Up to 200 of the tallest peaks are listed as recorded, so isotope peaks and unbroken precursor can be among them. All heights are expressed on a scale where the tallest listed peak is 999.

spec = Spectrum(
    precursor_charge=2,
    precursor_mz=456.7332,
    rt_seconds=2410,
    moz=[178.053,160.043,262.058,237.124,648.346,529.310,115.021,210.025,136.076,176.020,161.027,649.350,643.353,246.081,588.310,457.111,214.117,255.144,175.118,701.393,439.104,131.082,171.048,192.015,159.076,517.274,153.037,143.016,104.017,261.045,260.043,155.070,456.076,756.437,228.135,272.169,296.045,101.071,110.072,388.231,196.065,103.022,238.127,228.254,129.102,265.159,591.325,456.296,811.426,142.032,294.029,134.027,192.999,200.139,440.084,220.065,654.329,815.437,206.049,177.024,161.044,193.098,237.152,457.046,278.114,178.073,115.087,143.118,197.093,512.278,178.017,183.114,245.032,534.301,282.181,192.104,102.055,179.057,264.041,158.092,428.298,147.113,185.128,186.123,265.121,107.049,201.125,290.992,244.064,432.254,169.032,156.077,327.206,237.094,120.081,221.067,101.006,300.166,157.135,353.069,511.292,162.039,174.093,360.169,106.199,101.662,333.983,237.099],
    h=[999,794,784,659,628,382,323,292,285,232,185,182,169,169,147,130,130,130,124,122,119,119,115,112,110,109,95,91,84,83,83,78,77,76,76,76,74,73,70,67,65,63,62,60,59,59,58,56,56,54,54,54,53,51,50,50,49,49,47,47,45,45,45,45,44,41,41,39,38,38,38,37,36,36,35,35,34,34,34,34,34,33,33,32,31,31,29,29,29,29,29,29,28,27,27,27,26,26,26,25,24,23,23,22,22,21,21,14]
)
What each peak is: 175.118: y1 +R, 272.169: y2 +P, 534.301: y4 +YV, 591.325: y5 +G, 648.346: y6 +G, 811.426: y7 +Y, 265.121: b2 +TY, 158.092: y1-NH3, 255.144: y2-NH3, 517.274: y4-NH3, 237.124: a2, 278.114: int(YGG), 136.076: imm(Y), 238.127: a2 isotope, 649.350: y6 isotope
Interpretation: TYGGYVPR
Reliability: 0.99
Mass error: +1.9 ppm; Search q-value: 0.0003; Measured neutral mass: 911.452 Da; Order not fixed by the main ion series: Y5-V6

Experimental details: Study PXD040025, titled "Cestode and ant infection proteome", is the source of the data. Taxon: Temnothorax nylanderi. The peptides result from digestion with trypsin. Peptides were fragmented with HCD and the spectra were recorded on Q Exactive HF.